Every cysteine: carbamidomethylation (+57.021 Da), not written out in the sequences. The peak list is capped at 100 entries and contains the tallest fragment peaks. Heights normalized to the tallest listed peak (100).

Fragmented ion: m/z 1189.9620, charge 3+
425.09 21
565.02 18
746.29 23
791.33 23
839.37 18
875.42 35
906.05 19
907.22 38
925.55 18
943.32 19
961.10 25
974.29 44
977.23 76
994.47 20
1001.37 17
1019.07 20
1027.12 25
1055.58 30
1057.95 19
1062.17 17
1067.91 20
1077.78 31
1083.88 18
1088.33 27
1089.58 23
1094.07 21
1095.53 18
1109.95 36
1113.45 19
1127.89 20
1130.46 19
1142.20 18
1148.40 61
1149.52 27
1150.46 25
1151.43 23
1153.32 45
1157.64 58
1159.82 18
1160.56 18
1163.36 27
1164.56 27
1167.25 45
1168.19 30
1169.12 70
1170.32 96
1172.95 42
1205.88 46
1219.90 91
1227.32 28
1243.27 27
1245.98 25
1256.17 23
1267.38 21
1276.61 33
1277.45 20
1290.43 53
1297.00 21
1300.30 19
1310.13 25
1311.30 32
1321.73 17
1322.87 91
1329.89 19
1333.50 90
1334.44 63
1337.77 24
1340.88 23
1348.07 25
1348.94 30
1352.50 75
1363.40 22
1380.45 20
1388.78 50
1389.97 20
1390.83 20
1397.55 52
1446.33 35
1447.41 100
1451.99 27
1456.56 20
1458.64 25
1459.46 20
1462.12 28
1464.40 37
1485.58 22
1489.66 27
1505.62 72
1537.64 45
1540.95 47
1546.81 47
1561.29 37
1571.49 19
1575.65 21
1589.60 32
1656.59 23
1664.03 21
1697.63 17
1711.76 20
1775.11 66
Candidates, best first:
  (pyro)-QVVDSAYEVIKLKGYTSWAIGLSVADLAESIMK | very likely
Theoretical neutral mass: 3566.8582 Da
Precursor mass error: +1.7 ppm
Intensity explained: 16%
Bonds covered: 12 of 32
Neutral mass: 3566.864 Da
Residues whose order the peaks leave open: Q1-D4, S5-Y7, I10-K13, G14-I20, S23-V24, A25-D26, L27-S30, I31-M32
Interpreted peaks:
ion	m/z
b_4	425.09
b_6-H2O	565.02
b_7	746.29
y_7	791.33
b_8	875.42
b_9	974.29
y_9	977.23
y_11	1163.36
y_12	1276.61
y_12+i	1277.45
y_13	1333.50
y_13+i	1334.44
b_13	1456.56
b_30(2+)	1589.60
b_32(2+)	1711.76

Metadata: Proteolytic enzyme: trypsin. These are CID spectra. Fragment tolerance: 0.5 m/z.